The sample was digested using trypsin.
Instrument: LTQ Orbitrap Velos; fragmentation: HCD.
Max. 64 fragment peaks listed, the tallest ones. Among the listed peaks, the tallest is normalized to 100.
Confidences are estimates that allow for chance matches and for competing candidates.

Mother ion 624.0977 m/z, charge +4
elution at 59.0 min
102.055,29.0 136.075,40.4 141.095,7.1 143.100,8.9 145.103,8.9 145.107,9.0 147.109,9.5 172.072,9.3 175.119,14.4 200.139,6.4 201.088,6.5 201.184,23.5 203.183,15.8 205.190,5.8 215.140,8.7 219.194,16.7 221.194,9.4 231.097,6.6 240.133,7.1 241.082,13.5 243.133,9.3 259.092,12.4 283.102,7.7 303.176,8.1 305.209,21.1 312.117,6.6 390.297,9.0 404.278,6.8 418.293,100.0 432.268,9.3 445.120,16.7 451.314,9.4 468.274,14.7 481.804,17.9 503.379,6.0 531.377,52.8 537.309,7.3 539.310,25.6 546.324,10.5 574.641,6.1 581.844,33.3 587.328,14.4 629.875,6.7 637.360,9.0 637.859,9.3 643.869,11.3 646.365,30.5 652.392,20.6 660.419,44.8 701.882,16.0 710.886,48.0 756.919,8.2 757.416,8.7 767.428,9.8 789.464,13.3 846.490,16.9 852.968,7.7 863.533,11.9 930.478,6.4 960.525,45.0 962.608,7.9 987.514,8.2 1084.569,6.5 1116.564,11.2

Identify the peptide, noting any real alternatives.
#1 (itraq8)-LLEEGNIEEAEVQK(itraq8)QR [high, 99%]

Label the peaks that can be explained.
418.293: b1+ | 531.377: b2+ | 710.886: y9++ | 960.525: b6+ | 660.419: b3+ | 581.844: y7++ | 646.365: y8++ | 102.055: imm E | 305.209: whole tag | 481.804: y5++ | 846.490: b5+ | 701.882: y9-H2O++ | 175.119: y1+ | 241.082: int EE-H2O | 789.464: b4+ | 259.092: int EE | 863.533: y4+ | 546.324: y6++ | 767.428: y10++ | 637.859: y8-NH3++ | 432.268: y4++ | 243.133: int LE | 172.072: int GN | 390.297: a1+ | 637.360: y8-H2O++ | 215.140: int LE-CO | 303.176: y2+ | 962.608: y5+ | 852.968: y12++ | 231.097: int EE-CO | 201.088: int EA | 503.379: a2+